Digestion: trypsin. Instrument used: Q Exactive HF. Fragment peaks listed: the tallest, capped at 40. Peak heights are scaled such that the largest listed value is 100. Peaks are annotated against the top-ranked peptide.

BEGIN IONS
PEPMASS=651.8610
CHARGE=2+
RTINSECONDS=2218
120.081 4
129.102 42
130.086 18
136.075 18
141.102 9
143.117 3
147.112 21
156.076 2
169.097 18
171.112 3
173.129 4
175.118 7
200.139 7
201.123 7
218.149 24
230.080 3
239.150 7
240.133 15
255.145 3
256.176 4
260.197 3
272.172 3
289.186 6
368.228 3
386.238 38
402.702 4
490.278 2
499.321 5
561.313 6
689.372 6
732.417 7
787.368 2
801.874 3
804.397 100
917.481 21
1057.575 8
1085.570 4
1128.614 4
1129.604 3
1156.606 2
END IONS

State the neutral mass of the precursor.
The value is 1301.707 Da, the product of (m/z − 1.00728) and 2.

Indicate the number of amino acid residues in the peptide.
Length: 12 residues.

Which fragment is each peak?
y1 147.112
y2 218.149
y3 289.186
y4 386.238
y5 499.321
b2 256.176
b4 490.278
b5 561.313
b6 689.372
b7 804.397
b7^2+ 402.702
b8 917.481
b10 1085.570
b11 1156.606
y1-H2O 129.102
y1-NH3 130.086
y2-H2O 200.139
y2-NH3 201.123
y4-H2O 368.228
b2-NH3 239.150
b7-NH3 787.368
a10 1057.575
a11 1128.614
int. PA-CO 141.102
int. PA 169.097
int. PAA 240.133
imm(Y) 136.075

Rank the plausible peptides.
VRYAAQDIPAAK - near certain, 99%

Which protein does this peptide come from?
Large ribosomal subunit protein uL22 (rpl17, Q6MY48, Aspergillus fumigatus), residues 9 to 20; the same sequence is also encoded elsewhere (other genes: 8).

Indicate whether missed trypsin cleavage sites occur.
The missed-cleavage count is 1, with no cut after R2.

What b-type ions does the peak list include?
b2, b4, b5, b6, b7, b8, b10 and b11.